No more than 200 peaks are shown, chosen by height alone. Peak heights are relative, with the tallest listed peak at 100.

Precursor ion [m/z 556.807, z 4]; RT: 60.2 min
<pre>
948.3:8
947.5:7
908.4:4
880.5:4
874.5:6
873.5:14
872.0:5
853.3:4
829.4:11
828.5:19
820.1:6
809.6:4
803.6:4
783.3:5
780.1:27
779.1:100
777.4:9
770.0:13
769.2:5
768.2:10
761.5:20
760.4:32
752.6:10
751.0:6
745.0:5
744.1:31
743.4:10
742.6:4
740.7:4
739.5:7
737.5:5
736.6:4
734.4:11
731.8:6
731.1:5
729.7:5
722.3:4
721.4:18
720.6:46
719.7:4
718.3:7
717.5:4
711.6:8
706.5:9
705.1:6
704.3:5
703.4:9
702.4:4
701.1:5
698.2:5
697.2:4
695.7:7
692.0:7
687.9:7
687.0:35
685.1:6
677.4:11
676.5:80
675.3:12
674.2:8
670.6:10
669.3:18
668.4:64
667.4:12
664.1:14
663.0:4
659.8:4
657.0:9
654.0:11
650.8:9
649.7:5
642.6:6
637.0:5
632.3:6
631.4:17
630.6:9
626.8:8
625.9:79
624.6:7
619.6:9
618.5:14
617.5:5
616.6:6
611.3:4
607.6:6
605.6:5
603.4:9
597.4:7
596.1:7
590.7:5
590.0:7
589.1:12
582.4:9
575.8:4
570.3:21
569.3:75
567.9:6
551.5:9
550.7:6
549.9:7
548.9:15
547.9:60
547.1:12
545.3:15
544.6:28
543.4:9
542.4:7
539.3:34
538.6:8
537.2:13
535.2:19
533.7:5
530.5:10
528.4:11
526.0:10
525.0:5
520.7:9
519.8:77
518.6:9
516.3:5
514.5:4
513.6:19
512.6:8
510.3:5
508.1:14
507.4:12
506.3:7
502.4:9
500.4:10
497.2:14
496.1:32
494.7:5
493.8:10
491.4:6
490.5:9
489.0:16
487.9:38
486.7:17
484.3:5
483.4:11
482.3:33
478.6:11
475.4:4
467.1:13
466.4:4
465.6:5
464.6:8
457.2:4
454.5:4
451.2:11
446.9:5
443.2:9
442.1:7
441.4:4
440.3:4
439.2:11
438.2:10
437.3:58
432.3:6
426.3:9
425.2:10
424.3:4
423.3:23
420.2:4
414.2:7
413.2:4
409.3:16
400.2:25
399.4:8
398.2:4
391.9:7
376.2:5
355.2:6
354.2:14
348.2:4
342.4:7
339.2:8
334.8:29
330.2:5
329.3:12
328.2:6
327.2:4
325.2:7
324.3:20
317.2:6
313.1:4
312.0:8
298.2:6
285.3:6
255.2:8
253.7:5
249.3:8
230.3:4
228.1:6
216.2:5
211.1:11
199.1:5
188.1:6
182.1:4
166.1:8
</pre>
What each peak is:
y2 +VH	255.2
y3 +V	354.2
y4 +Q	482.3
y5 +S	569.3
y6 +V	668.4
y12 2+	625.9
y13 2+ +T	676.5
b3 +TSK	317.2
b7	703.4
b8 +G	760.4
b9 +I	873.5
b9 2+	437.3
b10 2+ +T	487.9
b14 2+	687.0
b15 3+ +L	496.1
b16 2+ +A	779.1
b16 3+	519.8
b17 2+ +V	828.5
b15 2+ or b8-NH3	743.4
y4 M+1	483.4
y5 M+1	570.3
y6 M+1	669.3
b7 M+1	704.3
b9 M+1	874.5
Call: TSKADLSGITGARNLAVSQVVH
P(correct): 0.99
Alternative assignments: none in contention
Modified residues: none | Explained intensity: 35% | Protein match: Alpha-1-antichymotrypsin (SERPINA3, P01011) | Protein's organism: Homo sapiens | Observed mass: 2223.199 Da | Peptide ends: one end was not made by the enzyme | Residues whose order the peaks leave open: T1-K3, A4-S7, G11-N14, V21-H22

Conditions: Organism: Homo sapiens. Sample conditions: method: Orbitrap Fusion Lumos, chymotrypsin digest, CID. Protease: chymotrypsin. Fragmentation type: CID. Expect fragment mass errors of up to 0.5 m/z.